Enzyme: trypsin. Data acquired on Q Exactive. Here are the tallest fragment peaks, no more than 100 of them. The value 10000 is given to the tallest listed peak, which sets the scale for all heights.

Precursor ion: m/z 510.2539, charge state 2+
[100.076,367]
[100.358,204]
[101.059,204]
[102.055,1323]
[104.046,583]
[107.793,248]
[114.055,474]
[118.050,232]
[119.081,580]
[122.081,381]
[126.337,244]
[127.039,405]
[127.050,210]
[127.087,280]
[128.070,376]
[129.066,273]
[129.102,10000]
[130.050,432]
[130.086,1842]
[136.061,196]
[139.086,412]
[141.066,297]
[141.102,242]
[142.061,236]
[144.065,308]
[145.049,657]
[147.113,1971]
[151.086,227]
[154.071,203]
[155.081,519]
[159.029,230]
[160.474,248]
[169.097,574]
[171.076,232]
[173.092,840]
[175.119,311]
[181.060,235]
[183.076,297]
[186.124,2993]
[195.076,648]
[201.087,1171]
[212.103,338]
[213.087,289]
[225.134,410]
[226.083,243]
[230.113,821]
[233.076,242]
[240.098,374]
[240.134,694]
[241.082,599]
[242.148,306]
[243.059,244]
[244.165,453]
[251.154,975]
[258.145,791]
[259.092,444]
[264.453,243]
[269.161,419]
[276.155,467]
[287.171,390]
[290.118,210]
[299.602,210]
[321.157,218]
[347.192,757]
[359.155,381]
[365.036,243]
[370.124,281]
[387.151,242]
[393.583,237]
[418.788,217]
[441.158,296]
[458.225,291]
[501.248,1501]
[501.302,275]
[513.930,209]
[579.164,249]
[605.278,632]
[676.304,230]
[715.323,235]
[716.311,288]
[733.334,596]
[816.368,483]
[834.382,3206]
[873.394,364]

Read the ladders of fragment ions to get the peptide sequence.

The neutral mass calculated from the precursor m/z 510.2539 and charge 2+ is 1018.493 Da.

y ladder as read from the C-terminus, with water plus a proton (19.018) as the base:
y1 147.113: +128.095 = K
y2 276.155: +129.042 = E
y3 347.192: +71.037 = A
y5 605.278: +258.086 = perhaps E + E
y6 733.334: +128.056 = Q
y7 834.382: +101.048 = T
From the final y ion to the whole peptide (MH+): 185.12 = tentatively G + K, order unknown

b series, N-terminal end first, starting from the mass of a proton (1.007):
b2 186.124: +185.117 = tentatively G + K, order unknown
b3 287.171: +101.047 = T
b(n) 873.394: +586.223 = an unresolved gap
Interval from the last b ion to the full peptide (MH+ less H2O): 128.10 = K

From these steps alone: <gap 185.117>TQ<gap 258.086>AEK.

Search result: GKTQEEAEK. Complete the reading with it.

- GK: calculated 185.116, observed 185.117
- EE: calculated 258.085, observed 258.086
Its calculated mass is 1018.493 Da, and the precursor gives 1018.493.

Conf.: confident, 99%
Fragment ions: 102.055 imm. E, 129.102 y1-H2O, 130.086 y1-NH3, 147.113 y1, 169.097 b2-NH3, 186.124 b2, 258.145 y2-H2O, 269.161 b3-H2O, 276.155 y2, 287.171 b3, 347.192 y3, 359.155 int TQE, 387.151 int QEE, 458.225 y4-H2O, 501.248 precursor-H2O++, 605.278 y5, 715.323 y6-H2O, 716.311 y6-NH3, 733.334 y6, 816.368 y7-H2O, 834.382 y7, 873.394 b8